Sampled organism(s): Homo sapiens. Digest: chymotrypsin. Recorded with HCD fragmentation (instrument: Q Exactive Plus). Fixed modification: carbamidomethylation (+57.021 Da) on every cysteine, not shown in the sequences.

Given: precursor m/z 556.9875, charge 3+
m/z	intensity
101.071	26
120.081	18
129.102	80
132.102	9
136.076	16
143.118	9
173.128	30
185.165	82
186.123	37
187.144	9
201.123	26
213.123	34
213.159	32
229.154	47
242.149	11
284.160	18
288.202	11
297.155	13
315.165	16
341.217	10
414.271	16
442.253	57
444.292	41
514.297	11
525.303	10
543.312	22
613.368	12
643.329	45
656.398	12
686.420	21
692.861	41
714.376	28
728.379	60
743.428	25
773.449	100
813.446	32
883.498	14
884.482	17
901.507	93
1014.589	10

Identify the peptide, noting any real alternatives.
#1 AEKLGGSAVISLEGKPL (99%)

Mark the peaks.
y1 at 132.102, b4-NH3^2 at 213.123, y2 at 229.154, int. EGK-H2O at 297.155, int. EGK at 315.165, y4 at 414.271, y5-H2O at 525.303, y5 at 543.312, y6 at 656.398, b8 at 714.376, y7 at 743.428, b9 at 813.446